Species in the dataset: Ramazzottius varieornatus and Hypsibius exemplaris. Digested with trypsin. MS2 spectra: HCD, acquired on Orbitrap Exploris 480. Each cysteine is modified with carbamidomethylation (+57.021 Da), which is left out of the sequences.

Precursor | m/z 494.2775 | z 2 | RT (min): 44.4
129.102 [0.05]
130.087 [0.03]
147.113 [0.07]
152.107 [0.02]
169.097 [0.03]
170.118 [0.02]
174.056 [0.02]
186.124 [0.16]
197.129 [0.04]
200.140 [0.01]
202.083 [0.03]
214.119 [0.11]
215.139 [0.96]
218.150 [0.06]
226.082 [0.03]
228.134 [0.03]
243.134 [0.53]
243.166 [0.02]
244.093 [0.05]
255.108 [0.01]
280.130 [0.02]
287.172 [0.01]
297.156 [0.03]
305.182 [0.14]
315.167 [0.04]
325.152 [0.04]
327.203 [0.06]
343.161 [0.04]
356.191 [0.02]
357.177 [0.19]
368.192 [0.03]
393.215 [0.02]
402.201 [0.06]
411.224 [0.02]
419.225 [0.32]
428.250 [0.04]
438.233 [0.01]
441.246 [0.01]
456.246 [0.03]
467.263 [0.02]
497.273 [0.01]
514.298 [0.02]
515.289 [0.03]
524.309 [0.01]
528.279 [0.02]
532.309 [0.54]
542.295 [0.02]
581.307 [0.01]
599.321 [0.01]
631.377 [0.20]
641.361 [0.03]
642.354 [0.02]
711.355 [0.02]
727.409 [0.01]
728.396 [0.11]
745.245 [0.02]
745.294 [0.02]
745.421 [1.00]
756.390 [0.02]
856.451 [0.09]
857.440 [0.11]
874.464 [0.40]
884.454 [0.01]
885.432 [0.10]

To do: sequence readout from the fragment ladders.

Precursor: m/z 494.2775; charge: 2+; neutral mass: 986.540 Da.

Start at 19.018 (water plus a proton) and follow the y series from the C-terminus:
y1 147.113: +128.095 = K
y2 218.150: +71.037 = A
y3 305.182: +87.032 = S
y4 419.225: +114.043 = N
y5 532.309: +113.084 = L/I
y6 631.377: +99.068 = V
y7 745.421: +114.044 = N
y8 874.464: +129.043 = E
How far from the last y ion to MH+? 113.08 = L/I

From a start of one proton (1.007), the b ions read from the N-terminal end:
b2 243.134: +242.127 = a gap that could be E + L/I, or K + N
b3 357.177: +114.043 = N
b4 456.246: +99.069 = V

The matching sequence is LENVLNSAK, which has a calculated mass of 986.540 Da. The masses do not tell L from I, so that choice is not read from the ladders.

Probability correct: 99%
Ions assigned: {"129.102": "y1-H2O", "130.087": "y1-NH3", "147.113": "y1", "186.124": "internal-NV-CO", "200.140": "y2-H2O", "202.083": "internal-NS", "214.119": "internal-NV", "215.139": "a2", "218.150": "y2", "226.082": "internal-EN-H2O", "228.134": "internal-LN", "243.134": "b2", "244.093": "internal-EN", "287.172": "y3-H2O", "297.156": "internal-LNS-H2O", "305.182": "y3", "315.167": "internal-LNS", "325.152": "internal-ENV-H2O", "327.203": "internal-NVL", "343.161": "internal-ENV", "357.177": "b3", "402.201": "y4-NH3", "419.225": "y4", "428.250": "a4", "438.233": "b4-H2O", "441.246": "internal-NVLN", "456.246": "b4", "514.298": "y5-H2O", "532.309": "y5", "631.377": "y6", "727.409": "y7-H2O", "728.396": "y7-NH3", "745.421": "y7", "856.451": "y8-H2O", "857.440": "y8-NH3", "874.464": "y8"}